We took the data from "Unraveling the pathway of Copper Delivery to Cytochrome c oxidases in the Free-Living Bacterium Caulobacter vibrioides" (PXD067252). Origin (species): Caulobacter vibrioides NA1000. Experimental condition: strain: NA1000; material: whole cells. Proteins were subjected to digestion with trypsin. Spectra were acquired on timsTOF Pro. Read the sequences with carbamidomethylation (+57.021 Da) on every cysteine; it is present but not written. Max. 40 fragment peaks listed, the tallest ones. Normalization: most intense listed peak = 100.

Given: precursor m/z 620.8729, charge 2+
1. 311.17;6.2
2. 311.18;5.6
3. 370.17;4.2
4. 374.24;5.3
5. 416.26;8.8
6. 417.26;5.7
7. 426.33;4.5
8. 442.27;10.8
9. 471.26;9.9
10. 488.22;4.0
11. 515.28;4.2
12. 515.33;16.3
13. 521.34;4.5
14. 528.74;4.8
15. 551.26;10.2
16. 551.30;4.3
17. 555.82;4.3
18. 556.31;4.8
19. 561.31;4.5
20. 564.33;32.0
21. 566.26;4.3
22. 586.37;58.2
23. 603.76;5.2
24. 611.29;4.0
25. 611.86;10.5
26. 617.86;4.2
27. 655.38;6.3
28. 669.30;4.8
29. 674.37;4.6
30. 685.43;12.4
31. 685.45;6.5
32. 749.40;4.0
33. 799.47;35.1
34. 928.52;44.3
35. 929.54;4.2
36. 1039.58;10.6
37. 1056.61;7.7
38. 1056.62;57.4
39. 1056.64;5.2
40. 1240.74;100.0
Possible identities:
1. IAKENVAVLQR 0.99
Elemental formula: C54H97N17O16
Precursor mass error: +1.1 ppm
Intensity explained: 68%
Backbone bonds with an ion: 8 of 10
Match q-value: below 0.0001
Fragment annotation: {"416.26": "y(3)", "442.27": "b(4)", "471.26": "int. KENV", "515.33": "y(4)", "555.82": "y(10)-NH3++", "556.31": "b(5)", "564.33": "y(10)++", "586.37": "y(5)", "611.86": "p-H2O++", "655.38": "b(6)", "685.43": "y(6)", "799.47": "y(7)", "928.52": "y(8)", "1039.58": "y(9)-NH3", "1056.61": "y(9)", "1240.74": "p"}